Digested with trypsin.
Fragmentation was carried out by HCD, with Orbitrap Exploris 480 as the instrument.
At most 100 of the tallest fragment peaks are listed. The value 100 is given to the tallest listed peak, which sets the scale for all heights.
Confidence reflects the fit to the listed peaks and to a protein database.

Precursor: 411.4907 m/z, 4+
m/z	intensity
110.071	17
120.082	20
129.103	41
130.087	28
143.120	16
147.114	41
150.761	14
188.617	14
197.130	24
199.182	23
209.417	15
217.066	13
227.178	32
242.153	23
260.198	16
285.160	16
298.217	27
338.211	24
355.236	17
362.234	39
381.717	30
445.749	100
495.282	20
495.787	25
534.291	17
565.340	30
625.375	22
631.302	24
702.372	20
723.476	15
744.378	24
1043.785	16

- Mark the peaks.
  110.07 [H immonium], 129.10 [y1-H2O], 130.09 [y1-NH3], 147.11 [y1], 199.18 [internal IL-CO], 227.18 [internal IL], 242.15 [b2], 260.20 [y2], 338.21 [b3-NH3], 355.24 [b3], 381.72 [y6++], 445.75 [y8++], 495.28 [y9++], 565.34 [b5-H2O], 625.38 [y5]

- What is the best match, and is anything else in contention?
  1. QILLDAVAGHEHVLK [0.99]